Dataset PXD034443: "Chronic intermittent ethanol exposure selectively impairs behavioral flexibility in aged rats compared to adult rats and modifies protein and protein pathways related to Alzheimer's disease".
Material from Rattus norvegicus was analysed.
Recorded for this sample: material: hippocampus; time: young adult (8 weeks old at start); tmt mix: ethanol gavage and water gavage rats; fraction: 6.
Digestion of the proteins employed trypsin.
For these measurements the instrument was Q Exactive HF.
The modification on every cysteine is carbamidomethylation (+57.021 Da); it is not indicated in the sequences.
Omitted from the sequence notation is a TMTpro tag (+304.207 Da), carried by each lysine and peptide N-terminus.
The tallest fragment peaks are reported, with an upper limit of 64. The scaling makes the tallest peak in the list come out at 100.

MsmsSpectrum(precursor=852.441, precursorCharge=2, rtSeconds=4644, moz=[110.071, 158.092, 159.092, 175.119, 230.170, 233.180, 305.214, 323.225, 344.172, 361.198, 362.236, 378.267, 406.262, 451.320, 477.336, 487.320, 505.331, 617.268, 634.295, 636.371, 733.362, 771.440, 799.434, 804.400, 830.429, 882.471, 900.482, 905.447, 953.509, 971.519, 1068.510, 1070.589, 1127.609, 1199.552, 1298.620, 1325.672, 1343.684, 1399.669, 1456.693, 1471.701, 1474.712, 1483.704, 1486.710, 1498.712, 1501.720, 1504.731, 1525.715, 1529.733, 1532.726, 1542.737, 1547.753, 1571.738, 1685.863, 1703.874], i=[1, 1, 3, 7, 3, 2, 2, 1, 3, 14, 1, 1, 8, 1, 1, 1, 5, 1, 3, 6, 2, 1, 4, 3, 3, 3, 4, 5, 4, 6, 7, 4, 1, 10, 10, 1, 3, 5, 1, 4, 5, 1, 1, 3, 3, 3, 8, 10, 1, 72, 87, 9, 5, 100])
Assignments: 175.119 -> y1 +R, 361.198 -> y2 +W, 634.295 -> y5 +GSE, 733.362 -> y6 +V, 804.400 -> y7 +A, 905.447 -> y8 +T, 1068.510 -> y9 +Y, 1199.552 -> y10 +M, 1298.620 -> y11 +V, 406.262 -> b1 +T, 505.331 -> b2 +V, 636.371 -> b3 +M, 799.434 -> b4 +Y, 900.482 -> b5 +T, 971.519 -> b6 +A, 1070.589 -> b7 +V, 1127.609 -> b8 +G, 1343.684 -> b10 +SE, 158.092 -> y1-NH3, 344.172 -> y2-NH3, 617.268 -> y5-NH3, 487.320 -> b2-H2O, 882.471 -> b5-H2O, 953.509 -> b6-H2O, 1325.672 -> b10-H2O, 378.267 -> a1, 477.336 -> a2, 771.440 -> a4, 1703.874 -> precursor, 159.092 -> immonium W, 305.214 -> tag ion
Leading candidate: TVMYTAVGSEWR [99%]
Mods: only the fixed ones
Elemental formula: C70[13C]7H119N17[15N]2O22S
Calculated monoisotopic mass: 1702.8673 Da
Cleavages seen: 10 of 11
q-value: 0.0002
Protein: Mitochondrial chaperone BCS1 (Bcs1l, A6JVV4)
Species: Rattus norvegicus